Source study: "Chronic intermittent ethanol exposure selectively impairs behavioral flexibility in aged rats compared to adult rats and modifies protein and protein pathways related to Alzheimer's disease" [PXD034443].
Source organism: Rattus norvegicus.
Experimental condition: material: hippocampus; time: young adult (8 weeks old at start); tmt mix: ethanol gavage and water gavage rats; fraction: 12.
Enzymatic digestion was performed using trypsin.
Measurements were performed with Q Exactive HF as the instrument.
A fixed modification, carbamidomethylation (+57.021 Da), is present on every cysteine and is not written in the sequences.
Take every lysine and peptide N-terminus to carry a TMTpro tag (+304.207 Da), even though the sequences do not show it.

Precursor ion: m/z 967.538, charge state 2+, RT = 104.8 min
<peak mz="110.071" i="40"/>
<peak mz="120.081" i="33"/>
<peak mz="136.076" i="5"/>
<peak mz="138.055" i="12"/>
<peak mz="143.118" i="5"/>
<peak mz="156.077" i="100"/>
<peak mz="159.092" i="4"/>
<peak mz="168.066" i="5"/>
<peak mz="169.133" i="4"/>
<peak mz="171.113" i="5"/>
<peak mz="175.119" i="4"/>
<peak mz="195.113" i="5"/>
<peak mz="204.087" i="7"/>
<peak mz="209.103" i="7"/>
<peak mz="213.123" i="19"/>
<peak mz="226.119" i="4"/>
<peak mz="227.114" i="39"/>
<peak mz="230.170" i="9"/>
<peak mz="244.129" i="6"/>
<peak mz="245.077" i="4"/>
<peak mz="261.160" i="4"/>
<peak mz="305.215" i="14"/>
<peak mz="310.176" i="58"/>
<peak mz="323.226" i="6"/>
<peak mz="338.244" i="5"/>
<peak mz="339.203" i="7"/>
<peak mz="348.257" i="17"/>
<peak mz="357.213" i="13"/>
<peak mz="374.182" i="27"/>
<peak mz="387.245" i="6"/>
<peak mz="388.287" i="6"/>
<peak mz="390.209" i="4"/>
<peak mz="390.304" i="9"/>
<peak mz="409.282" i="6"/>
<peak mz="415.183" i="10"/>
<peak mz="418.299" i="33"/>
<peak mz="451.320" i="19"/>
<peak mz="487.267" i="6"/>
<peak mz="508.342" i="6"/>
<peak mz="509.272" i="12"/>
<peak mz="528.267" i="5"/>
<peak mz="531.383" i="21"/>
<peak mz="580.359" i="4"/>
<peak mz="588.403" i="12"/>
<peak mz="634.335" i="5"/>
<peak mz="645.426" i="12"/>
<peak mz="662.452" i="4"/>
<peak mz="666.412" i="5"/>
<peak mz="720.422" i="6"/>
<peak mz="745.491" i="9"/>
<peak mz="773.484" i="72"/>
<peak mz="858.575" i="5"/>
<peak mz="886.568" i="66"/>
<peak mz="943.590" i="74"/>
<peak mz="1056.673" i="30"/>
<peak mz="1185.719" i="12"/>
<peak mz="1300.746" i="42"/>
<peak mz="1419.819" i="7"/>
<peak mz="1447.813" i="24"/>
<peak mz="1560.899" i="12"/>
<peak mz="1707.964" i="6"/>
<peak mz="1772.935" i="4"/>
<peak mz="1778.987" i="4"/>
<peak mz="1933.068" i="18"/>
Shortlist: {"LLGGQIGLEDFIFAH": "50%", "LLGGQLGLEDFIFAH": "50%"}
Mass alone cannot separate the I and L versions.
Annotated peaks for the leading candidate:
imm(H): 110.071
imm(F): 120.081
internal LG-CO: 143.118
y1: 156.077
internal LG: 171.113
y2-H2O: 209.103
y2: 227.114
internal ED: 245.077
internal FI: 261.160
tag ion: 305.215
y3: 374.182
a1: 390.304
internal GLED: 415.183
b1: 418.299
y4: 487.267
b2: 531.383
b3: 588.403
y5: 634.335
b4: 645.426
a5: 745.491
b5: 773.484
a6: 858.575
b6: 886.568
b7: 943.590
b8: 1056.673
b9: 1185.719
b10: 1300.746
a11: 1419.819
b11: 1447.813
b12: 1560.899
b13: 1707.964
b14: 1778.987